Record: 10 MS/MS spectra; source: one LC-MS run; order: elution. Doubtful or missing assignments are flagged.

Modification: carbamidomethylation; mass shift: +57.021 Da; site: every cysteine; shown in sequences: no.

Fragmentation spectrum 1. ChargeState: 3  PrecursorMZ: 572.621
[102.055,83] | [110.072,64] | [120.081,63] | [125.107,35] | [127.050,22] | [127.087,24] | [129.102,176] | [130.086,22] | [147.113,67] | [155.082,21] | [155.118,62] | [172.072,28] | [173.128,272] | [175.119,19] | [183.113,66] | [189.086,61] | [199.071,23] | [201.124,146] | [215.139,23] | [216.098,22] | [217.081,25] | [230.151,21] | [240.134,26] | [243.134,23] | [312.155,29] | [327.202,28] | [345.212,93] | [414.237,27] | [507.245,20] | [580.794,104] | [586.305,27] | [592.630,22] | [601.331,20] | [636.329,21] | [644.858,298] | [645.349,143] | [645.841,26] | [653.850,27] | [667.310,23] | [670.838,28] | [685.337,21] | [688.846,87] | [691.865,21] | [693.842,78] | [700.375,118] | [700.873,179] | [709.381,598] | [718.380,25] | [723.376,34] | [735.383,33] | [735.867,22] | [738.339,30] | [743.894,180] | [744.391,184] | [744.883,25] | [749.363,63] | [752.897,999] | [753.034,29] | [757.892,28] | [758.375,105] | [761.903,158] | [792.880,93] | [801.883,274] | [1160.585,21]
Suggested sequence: LSESQLSFRRS(+79.97)PTK
Conf.: high, 90%
Chemical formula: C70H119N22O26P | Calculated mass: 1714.8403 Da | Organism: Homo sapiens | Order not shown by the fragments: S4-Q5, L6-S11, P12-T13
Ions assigned:
102.06	imm. E
120.08	imm. F
129.10	y1-H2O
130.09	y1-NH3
147.11	y1
173.13	a2
183.11	b2-H2O
189.09	int(SE-CO)
199.07	int(SE-H2O)
201.12	b2
216.10	int(SQ)
217.08	int(SE)
230.15	y2-H2O
312.16	b3-H2O
327.20	y3-H2O
345.21	y3
414.24	y4-H3PO4
586.31	y9++
644.86	y11-H3PO4++
685.34	y11-NH3++
693.84	y11++
709.38	y12-H3PO4++
749.36	y12-H2O++
752.90	y13-H3PO4++
758.38	y12++
792.88	y13-H2O++
801.88	y13++

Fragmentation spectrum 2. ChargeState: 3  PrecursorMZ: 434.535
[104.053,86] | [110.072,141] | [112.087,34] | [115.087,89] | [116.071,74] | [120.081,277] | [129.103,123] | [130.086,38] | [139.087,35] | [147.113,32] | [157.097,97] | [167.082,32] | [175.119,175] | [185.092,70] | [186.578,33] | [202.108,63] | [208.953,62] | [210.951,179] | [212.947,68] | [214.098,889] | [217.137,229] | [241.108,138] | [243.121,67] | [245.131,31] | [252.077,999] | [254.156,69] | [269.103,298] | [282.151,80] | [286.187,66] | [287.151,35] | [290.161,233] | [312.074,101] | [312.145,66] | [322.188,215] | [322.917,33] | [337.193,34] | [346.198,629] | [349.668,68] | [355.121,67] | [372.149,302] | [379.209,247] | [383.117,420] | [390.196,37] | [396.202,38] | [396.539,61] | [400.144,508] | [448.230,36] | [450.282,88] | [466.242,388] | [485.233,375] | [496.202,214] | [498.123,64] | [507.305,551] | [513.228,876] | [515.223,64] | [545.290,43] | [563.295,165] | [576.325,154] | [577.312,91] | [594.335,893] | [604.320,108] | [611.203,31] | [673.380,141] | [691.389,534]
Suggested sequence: QS(+79.97)SDLPRYQK
Conf.: low, 50%
Other possibilities: QSS(+79.97)DLPRYQK [low, 40%]
Organism: Homo sapiens
Ions assigned, assuming the first:
112.09	imm. R-NH3
129.10	y1-H2O
130.09	y1-NH3
147.11	y1
346.20	y5++
400.14	b4-H3PO4
448.23	int(RYQ)
498.12	b4
513.23	b5-H3PO4
576.33	y4-H2O
577.31	y4-NH3
594.34	y4
611.20	b5
691.39	y5

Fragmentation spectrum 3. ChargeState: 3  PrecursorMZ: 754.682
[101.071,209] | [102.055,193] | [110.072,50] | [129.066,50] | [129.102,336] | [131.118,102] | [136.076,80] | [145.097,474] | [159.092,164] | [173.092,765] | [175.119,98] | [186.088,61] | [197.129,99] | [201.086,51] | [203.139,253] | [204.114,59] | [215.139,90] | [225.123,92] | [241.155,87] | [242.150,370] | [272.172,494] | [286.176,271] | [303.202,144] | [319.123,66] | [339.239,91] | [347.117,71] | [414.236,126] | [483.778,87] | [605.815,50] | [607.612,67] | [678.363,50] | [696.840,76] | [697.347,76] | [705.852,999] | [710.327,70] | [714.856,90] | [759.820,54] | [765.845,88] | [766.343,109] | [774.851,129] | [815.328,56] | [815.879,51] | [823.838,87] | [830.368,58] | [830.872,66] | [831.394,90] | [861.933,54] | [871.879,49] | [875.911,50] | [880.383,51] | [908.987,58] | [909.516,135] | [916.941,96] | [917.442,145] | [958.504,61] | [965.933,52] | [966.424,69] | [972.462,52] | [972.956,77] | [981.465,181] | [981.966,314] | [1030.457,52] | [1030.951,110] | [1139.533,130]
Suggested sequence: TALQPLKHS(+79.97)DSKEDDGQEIA
Conf.: low, 50%
Other possibilities: TALQPLKHSDS(+79.97)KEDDGQEIA [low, 40%]
Organism: Homo sapiens
Ions assigned, assuming the first:
101.07	imm. Q
102.06	imm. E
110.07	imm. H
145.10	a2
173.09	b2
203.14	y2
286.18	b3
339.24	int(PLK)
414.24	b4
815.88	b14++
875.91	y16-H3PO4++
916.94	b17-H3PO4++
917.44	b17-H3PO4++ isotope
965.93	b17++
981.47	b18-H3PO4++
981.97	b18-H3PO4++ isotope
1030.46	b18++
1030.95	b18++ isotope

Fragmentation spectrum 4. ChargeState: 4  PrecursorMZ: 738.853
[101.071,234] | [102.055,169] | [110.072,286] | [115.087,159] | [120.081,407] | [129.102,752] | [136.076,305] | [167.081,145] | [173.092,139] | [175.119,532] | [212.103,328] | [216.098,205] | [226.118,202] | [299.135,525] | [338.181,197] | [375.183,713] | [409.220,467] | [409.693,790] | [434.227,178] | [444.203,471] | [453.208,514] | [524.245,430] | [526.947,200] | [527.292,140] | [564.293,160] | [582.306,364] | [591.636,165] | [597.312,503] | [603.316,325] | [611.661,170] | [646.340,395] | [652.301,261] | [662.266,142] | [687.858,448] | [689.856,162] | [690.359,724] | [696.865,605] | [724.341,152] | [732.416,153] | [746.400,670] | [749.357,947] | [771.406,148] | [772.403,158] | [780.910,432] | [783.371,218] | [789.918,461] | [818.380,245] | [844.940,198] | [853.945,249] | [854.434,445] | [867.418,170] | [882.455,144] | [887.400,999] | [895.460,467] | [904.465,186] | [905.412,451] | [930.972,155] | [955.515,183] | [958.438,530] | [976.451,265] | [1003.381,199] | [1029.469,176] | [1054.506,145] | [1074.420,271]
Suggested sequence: KNQTALDALHAQTVSQTAASS(+79.97)PQDAYR
Conf.: very high, 99%
Chemical formula: C120H195N38O47P | Calculated mass: 2951.3774 Da | Organism: Homo sapiens | Order not shown by the fragments: K1-D7, A8-L9, H10-A11, S20-S21
Ions assigned:
101.07	imm. Q
110.07	imm. H
136.08	imm. Y
173.09	int(TA)
175.12	y1
216.10	int(SQ)
226.12	b2-NH3
338.18	y2
375.18	y6++
409.22	y3
409.69	y7-H3PO4++
453.21	y8-H3PO4++
524.25	y4
526.95	b15+++
582.31	b11++
603.32	b17+++
646.34	b12++
652.30	y5
687.86	b13-H2O++
696.87	b13++
746.40	b14++
749.36	y6
771.41	b7
780.91	b15-H2O++
789.92	b15++
818.38	y7-H3PO4
844.94	b16-H2O++
853.95	b16++
895.46	b17-H2O++
904.47	b17++
905.41	y8-H3PO4
930.97	b18-H2O++
955.52	b9
976.45	y9-H3PO4
1003.38	y8
1074.42	y9

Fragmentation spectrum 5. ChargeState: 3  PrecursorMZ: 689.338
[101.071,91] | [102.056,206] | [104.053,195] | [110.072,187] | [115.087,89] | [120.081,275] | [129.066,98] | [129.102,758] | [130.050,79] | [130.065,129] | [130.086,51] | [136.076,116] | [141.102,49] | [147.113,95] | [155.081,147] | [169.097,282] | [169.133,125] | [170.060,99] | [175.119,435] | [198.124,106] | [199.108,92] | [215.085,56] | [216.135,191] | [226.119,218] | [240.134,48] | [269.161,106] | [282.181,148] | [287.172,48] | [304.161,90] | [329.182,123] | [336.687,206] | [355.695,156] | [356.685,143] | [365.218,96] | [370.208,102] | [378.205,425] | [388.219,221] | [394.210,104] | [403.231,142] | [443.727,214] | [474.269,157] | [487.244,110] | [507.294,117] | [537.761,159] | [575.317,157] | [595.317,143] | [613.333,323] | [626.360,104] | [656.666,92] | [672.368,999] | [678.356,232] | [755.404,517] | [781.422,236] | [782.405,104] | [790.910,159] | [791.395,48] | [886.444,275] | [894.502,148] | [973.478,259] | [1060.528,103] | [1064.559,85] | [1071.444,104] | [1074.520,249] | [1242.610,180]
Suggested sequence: SKATPGAPALTSMT(+79.97)PTAVER
Conf.: very high, 99%
Chemical formula: C84H145N24O32PS | Calculated mass: 2064.9915 Da | Organism: Homo sapiens | Order not shown by the fragments: S1-K2, P5-A7, S12-T14
Ions assigned:
101.07	int(GA-CO)
102.06	imm. E
104.05	imm. M
129.07	int(GA)
141.10	int(AP-CO)
155.08	int(PG)
169.10	int(AP)
175.12	y1
198.12	b2-H2O
199.11	b2-NH3
216.14	b2
226.12	int(PGA)
240.13	int(APA)
269.16	b3-H2O
282.18	int(PAL)
287.17	b3
304.16	y2
336.69	y6++
355.70	b8++
370.21	b4-H2O
378.21	y7-H3PO4++
388.22	b4
394.21	int(PGAPA)
403.23	y3
443.73	y8-H3PO4++
474.27	y4
487.24	y9-H3PO4++
507.29	int(PGAPAL)
537.76	y10-H3PO4++
575.32	y5
595.32	b7-H2O
613.33	b7
672.37	y6
678.36	y13-H3PO4++
755.40	y7-H3PO4
781.42	b9
790.91	y16-H3PO4++
886.44	y8-H3PO4
894.50	b10
973.48	y9-H3PO4
1071.44	y9
1074.52	y10-H3PO4

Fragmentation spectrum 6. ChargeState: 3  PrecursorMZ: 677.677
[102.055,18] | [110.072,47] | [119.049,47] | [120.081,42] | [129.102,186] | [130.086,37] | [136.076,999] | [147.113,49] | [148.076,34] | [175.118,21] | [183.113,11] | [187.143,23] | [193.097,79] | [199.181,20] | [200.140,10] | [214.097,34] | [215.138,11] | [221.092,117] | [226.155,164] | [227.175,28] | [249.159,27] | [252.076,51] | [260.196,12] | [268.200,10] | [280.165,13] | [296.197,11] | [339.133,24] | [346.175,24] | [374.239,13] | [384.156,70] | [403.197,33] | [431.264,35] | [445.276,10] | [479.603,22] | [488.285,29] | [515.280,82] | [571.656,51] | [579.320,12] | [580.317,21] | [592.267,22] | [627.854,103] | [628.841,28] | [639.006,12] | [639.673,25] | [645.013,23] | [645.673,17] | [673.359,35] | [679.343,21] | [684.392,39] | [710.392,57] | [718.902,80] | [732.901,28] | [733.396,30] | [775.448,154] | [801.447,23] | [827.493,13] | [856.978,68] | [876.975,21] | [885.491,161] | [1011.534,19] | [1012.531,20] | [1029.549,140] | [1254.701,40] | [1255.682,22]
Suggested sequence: YGYLS(+79.97)LPKPMKNNANLK
Conf.: very high, 99%
Chemical formula: C89H144N23O27PS | Calculated mass: 2030.0060 Da | Organism: Homo sapiens | Order not shown by the fragments: Y1-G2, L4-S5, P9-M10
Ions assigned:
129.10	y1-H2O
130.09	y1-NH3
136.08	imm. Y
147.11	y1
193.10	a2
221.09	b2
226.16	int(PK)
260.20	y2
280.17	y5++
374.24	y3
384.16	b3
445.28	y4
515.28	y9++
579.32	y10++
627.85	y11++
645.01	prec-H3PO4+++
673.36	y6
679.34	b6-H3PO4
684.39	y12++
718.90	y13-H3PO4++
775.45	y14-H3PO4++
801.45	y7
856.98	y15-H3PO4++
885.49	y16-H3PO4++
1012.53	y9-NH3
1029.55	y9
1254.70	y11

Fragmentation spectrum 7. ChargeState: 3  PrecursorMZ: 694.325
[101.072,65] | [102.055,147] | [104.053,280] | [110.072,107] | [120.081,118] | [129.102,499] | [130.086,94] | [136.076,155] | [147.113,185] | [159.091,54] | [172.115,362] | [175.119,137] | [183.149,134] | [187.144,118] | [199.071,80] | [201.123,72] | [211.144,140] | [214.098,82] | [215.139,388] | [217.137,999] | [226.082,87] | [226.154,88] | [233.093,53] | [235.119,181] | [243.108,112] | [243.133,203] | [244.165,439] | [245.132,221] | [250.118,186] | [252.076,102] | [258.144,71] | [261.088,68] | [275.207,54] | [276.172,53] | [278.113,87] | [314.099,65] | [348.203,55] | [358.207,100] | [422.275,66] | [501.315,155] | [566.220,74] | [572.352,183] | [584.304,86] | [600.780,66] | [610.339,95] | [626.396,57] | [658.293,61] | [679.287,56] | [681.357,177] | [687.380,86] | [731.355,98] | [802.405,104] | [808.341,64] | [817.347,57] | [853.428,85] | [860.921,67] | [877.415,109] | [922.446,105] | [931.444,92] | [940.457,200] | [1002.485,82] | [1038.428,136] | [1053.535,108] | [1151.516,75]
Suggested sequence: MLENQNSLLSSSS(+79.97)GMFKK
Conf.: very low, 30%
Other possibilities: MLENQNSLLSSS(+79.97)SGMFKK [very low, 30%]; MLENQNSLLSS(+79.97)SSGMFKK [very low, 25%]; MLENQNSLLS(+79.97)SSSGMFKK [very low, 5%]
Organism: Homo sapiens
Ions assigned, assuming the first:
101.07	imm. Q
102.06	imm. E
104.05	imm. M
120.08	imm. F
129.10	y1-H2O
130.09	y1-NH3
147.11	y1
217.14	a2
245.13	b2
275.21	y2
422.28	y3
610.34	y5
817.35	b7
853.43	y8-H3PO4
940.46	y9-H3PO4
1038.43	y9
1053.54	y10-H3PO4
1151.52	y10

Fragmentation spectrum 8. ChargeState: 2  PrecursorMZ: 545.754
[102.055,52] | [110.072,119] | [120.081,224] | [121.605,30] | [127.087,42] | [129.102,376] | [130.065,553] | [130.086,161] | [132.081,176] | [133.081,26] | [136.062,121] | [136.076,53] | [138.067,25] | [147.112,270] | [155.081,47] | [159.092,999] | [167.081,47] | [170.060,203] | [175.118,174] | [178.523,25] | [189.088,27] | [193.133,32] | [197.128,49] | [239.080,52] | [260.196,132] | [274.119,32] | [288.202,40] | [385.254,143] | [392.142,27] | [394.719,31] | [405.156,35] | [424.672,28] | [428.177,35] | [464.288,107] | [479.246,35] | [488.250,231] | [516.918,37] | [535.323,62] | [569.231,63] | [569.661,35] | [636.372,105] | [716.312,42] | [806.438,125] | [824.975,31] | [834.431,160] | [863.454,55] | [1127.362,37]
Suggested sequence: WST(+79.97)TAGFLK
Conf.: moderate, 75%
Other possibilities: WS(+79.97)TTAGFLK [very low, 25%]
Organism: Homo sapiens
Ions assigned, assuming the first:
120.08	imm. F
129.10	y1-H2O
130.09	y1-NH3
147.11	y1
159.09	imm. W
260.20	y2
274.12	b2
464.29	y4
535.32	y5
636.37	y6
806.44	y8-H3PO4

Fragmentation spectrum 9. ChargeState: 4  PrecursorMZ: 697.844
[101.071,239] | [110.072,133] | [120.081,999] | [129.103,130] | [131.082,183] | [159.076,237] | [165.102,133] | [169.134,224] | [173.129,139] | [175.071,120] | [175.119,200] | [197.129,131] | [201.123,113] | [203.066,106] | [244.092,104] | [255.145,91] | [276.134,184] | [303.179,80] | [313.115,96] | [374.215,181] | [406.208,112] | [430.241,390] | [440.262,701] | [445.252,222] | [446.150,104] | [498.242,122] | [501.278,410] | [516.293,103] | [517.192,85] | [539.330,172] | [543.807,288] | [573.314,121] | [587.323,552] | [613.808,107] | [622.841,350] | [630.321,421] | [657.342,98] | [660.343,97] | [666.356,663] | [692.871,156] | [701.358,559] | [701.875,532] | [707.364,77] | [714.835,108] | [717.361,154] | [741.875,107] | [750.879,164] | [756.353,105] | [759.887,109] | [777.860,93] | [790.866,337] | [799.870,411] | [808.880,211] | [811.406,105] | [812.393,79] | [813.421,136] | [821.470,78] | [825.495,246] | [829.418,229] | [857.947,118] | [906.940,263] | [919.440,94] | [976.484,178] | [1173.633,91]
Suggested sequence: RSNS(+79.97)APLIHGLSDTSPVFQAEAPSAR
Conf.: low, 55%
Other possibilities: RS(+79.97)NSAPLIHGLSDTSPVFQAEAPSAR [very low, 35%]
Organism: Homo sapiens
Ions assigned, assuming the first:
101.07	imm. Q
110.07	imm. H
120.08	imm. F
131.08	int(SA-CO)
159.08	int(SA)
169.13	int(PV-CO)
173.13	int(LS-CO)
175.07	int(SD-CO)
175.12	y1
197.13	int(PV)
201.12	int(LS)
203.07	int(SD)
276.13	int(FQ)
406.21	y8-H2O++
430.24	y4
498.24	b5-H3PO4
501.28	y5
613.81	b11++
630.32	y6
701.36	y7
714.84	b13++
756.35	b14-H2O++
759.89	b15-H3PO4++
799.87	b15-H2O++
808.88	b15++
811.41	y8-H2O
812.39	y8-NH3
821.47	b8-H3PO4
829.42	y8
857.95	b17-H3PO4++
906.94	b17++
919.44	b8
976.48	y9

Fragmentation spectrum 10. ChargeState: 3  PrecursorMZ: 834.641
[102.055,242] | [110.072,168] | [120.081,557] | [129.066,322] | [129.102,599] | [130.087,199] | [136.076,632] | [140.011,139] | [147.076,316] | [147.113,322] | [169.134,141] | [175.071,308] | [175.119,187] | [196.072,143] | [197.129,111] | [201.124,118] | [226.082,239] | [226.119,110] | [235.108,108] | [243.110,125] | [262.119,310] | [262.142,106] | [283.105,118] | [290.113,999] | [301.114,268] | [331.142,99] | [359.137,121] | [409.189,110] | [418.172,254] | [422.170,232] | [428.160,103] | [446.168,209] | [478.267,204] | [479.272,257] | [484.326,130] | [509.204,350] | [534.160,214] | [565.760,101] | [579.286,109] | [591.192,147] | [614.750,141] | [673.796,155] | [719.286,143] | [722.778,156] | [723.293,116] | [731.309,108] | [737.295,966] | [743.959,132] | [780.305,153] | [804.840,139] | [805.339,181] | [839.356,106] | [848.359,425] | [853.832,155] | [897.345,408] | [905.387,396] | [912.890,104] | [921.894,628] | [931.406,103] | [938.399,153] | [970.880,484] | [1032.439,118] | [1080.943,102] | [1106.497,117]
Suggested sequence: SSS(+79.97)GYFSFDTDRS(+79.97)PAPMSCDK
Conf.: moderate, 80%
Other possibilities: SS(+79.97)SGYFSFDTDRS(+79.97)PAPMSCDK [very low, 5%]; S(+79.97)SSGYFSFDTDRS(+79.97)PAPMSCDK [very low, 5%]
Organism: Homo sapiens
Ions assigned, assuming the first:
120.08	imm. F
129.10	y1-H2O
130.09	y1-NH3
136.08	imm. Y
147.08	a2
147.11	y1
175.07	b2
235.11	int(FS)
262.14	y2
301.11	b4-H3PO4
422.17	y3
509.20	y4
565.76	y10-H3PO4++
591.19	int(PMSCD)
614.75	y10++
673.80	y12-H3PO4++
719.29	y6-H2O
722.78	y12++
731.31	y13-H3PO4++
737.30	y6
780.31	y13++
804.84	y14-H3PO4++
805.34	y14-H3PO4++ isotope
848.36	y15-H3PO4++
853.83	y14++
897.35	y15++
905.39	y8
921.89	y16-H3PO4++
970.88	y16++

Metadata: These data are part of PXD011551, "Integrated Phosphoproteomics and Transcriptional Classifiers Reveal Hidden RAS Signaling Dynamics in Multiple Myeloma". Sampled organism(s): Homo sapiens. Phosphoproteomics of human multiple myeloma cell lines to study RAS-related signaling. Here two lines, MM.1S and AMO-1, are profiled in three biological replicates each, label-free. Sample conditions: health: multiple myeloma; strain: MM.1S; extract: phosphopeptide enrichment (Fe3+-IMAC). Digestion enzyme: trypsin. Fragmentation by HCD; spectra measured on Q Exactive Plus.